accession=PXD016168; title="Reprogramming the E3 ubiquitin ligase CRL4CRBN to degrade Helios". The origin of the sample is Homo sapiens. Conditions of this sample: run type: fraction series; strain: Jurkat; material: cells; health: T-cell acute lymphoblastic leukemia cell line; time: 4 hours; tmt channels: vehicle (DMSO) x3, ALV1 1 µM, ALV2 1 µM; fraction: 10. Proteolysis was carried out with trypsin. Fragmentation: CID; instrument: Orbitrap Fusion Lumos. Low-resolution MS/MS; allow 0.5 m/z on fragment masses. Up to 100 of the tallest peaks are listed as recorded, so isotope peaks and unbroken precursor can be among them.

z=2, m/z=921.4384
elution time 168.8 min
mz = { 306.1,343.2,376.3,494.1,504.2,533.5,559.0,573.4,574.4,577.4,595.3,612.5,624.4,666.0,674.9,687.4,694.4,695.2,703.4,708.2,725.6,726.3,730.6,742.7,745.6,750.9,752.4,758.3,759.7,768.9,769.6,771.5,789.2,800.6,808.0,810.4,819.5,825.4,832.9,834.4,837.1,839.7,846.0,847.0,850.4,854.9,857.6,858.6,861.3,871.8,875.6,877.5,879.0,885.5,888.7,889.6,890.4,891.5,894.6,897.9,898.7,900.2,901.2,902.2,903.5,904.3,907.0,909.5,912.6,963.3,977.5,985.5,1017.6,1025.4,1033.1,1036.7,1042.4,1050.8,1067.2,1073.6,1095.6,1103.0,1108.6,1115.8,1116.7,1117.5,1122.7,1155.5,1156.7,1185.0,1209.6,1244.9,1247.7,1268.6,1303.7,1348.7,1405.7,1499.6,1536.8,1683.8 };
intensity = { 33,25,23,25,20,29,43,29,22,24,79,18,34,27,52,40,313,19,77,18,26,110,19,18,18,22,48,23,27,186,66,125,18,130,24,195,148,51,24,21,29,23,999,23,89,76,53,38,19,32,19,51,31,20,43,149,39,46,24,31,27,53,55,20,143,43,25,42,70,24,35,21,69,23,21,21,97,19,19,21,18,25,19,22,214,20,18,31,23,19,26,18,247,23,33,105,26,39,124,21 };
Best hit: (+229.16)-ITENIGC(+57.02)VMTGMTAD
Assignment confidence: firm, 99%
Molecular formula: C72[13C]4H129N18[15N]O27S3 | Mass error: +2.7 ppm | Matched intensity: 28% | Source protein: Proteasome subunit alpha type-6 (PSMA6, P60900) | Position in protein: 72-86 | Measured neutral mass: 1840.862 Da | Residues whose order the peaks leave open: T2-E3, T13-D15
Peak identities: 306.1: y3 | 343.2: b1 | 494.1: y5 | 573.4: b3 | 595.3: y6 | 687.4: b4 | 726.3: y7 | 800.6: b5 | 825.4: y8 | 839.7: b6-18 | 857.6: b6 | 912.6: p-18^2+ | 985.5: y9 | 1017.6: b7 | 1042.4: y10 | 1116.7: b8 | 1117.5: b8 isotope | 1155.5: y11 | 1247.7: b9 | 1348.7: b10 | 1405.7: b11 | 1499.6: y14 | 1536.8: b12